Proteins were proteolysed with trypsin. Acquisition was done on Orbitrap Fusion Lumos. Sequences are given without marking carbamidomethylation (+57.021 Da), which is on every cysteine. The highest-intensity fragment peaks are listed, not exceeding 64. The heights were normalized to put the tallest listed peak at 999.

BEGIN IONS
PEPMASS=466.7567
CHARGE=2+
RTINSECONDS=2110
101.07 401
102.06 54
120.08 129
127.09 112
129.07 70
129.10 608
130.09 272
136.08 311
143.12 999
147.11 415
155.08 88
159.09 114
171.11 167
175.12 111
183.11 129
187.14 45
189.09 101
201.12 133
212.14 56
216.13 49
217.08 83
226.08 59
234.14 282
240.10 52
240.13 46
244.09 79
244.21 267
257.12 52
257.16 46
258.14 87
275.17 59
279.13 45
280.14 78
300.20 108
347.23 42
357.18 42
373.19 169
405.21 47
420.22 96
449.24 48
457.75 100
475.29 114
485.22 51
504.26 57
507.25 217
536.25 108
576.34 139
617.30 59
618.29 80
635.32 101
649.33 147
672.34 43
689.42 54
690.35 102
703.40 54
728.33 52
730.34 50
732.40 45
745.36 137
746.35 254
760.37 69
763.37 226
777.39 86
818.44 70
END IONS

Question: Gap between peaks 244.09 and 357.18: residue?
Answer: The two peaks differ by 113.09; this matches leucine or isoleucine (L/I), residue mass 113.08.

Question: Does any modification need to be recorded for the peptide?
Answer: No, nothing to report.

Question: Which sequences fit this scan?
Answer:
#1 QDLTSLQK: very high

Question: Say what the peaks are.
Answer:
mz,ion
147.11,y1+
275.17,y2+
475.29,y4+
576.34,y5+
689.42,y6+
244.09,b2+
357.18,b3+
129.10,y1-H2O+
130.09,y1-NH3+
257.16,y2-H2O+
258.14,y2-NH3+
226.08,b2-H2O+
101.07,a1+
457.75,precursor-H2O++
Likely interfering peptide: GIQQSWSK, 2+, precursor 467.24. Ions: b2+ 171.11, y2+ 234.14, y3+ 420.22, y4+ 507.25, y5+ 635.32, y6+ 763.37